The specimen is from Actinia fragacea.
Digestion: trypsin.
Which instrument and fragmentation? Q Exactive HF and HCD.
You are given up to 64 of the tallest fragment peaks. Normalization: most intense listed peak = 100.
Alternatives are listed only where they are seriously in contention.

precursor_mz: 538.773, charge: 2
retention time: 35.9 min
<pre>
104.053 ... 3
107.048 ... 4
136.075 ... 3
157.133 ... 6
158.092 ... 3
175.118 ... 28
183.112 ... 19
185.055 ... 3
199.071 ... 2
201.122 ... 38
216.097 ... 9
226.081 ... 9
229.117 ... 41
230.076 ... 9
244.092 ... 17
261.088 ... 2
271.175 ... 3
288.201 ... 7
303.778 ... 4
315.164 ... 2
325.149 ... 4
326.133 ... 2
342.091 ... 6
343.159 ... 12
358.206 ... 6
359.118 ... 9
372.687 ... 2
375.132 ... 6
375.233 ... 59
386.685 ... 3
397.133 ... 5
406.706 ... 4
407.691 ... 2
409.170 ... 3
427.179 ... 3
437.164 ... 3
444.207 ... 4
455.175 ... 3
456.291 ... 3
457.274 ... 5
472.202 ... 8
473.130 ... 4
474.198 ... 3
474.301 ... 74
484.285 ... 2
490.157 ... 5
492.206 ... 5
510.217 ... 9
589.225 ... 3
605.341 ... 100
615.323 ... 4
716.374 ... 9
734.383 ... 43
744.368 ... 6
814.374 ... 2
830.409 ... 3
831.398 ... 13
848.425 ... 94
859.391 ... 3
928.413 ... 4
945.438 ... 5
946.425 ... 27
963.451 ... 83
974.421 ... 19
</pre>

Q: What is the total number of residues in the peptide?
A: 9 residues.

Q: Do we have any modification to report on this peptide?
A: No reportable modification.

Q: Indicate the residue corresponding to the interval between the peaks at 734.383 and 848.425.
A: Spacing 114.042 -> asparagine (N), residue mass 114.043.

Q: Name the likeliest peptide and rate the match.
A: LDNEMVSLR
Match confidence: 0.99

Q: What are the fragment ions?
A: Imm-M (104.053), y1-NH3 (158.092), y1 (175.118), a2 (201.122), internal NE-CO (216.097), internal NE-H2O (226.081), b2 (229.117), internal DN (230.076), internal NE (244.092), internal EM (261.088), y2-NH3 (271.175), y2 (288.201), a3 (315.164), b3-H2O (325.149), b3-NH3 (326.133), b3 (343.159), y3-NH3 (358.206), internal DNE (359.118), internal NEM (375.132), y3 (375.233), a4 (444.207), b4-NH3 (455.175), y4-H2O (456.291), y4-NH3 (457.274), b4 (472.202), internal NEMV (474.198), y4 (474.301), internal DNEM (490.157), y5 (605.341), y6-H2O (716.374), y6 (734.383), y7-H2O (830.409), y7-NH3 (831.398), y7 (848.425), y8-H2O (945.438), y8-NH3 (946.425), y8 (963.451)

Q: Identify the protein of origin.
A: Major antigen-like (LOC116302485, A0A6P8ILG1, Actinia tenebrosa), residues 2069 to 2077.

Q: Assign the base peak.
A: The ion observed at m/z 605.341 is y5. It represents the last 5 residues (MVSLR), charge 1+.

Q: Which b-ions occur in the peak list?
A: b2, b3 and b4.